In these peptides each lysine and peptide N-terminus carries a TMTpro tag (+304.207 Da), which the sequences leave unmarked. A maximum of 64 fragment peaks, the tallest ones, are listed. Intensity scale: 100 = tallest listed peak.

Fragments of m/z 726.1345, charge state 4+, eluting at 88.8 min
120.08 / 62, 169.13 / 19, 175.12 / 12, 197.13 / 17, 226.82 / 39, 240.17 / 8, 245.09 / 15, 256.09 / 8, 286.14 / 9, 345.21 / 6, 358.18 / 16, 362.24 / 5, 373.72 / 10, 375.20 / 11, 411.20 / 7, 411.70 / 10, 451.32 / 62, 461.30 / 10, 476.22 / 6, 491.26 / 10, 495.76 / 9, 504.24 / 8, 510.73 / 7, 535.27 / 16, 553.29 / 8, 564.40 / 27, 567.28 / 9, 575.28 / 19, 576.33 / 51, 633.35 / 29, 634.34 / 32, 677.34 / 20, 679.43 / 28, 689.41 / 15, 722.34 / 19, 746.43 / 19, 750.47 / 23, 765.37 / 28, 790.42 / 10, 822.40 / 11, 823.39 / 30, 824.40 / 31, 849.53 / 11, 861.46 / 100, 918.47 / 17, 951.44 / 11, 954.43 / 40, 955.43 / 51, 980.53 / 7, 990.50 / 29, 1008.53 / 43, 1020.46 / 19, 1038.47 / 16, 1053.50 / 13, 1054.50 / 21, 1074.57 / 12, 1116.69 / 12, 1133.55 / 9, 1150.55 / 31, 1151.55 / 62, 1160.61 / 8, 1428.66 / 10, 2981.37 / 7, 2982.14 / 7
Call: DDVMGESLYNPM[+15.9949]LPGIVADLK (prob. 99%)
PTMs: oxidation on M12 | Monoisotopic mass: 2900.5161 Da | Backbone bonds with an ion: 14 of 20 | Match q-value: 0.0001 | Precursor neutral mass: 2900.509 Da
Peak assignments: int VAD = 286.14, y1 = 451.32, b2 = 535.27, int PGIVAD = 553.29, y2 = 564.40, b3 = 634.34, y3 = 679.43, y4 = 750.47, b4 = 765.37, b5 = 822.40, y5 = 849.53, b6 = 951.44, b7-18 = 1020.46, b7 = 1038.47, y8 = 1116.69, b8-18 = 1133.55, b8 = 1151.55, b10 = 1428.66

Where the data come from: Digestion enzyme: trypsin. MS/MS acquired on Orbitrap Fusion Lumos.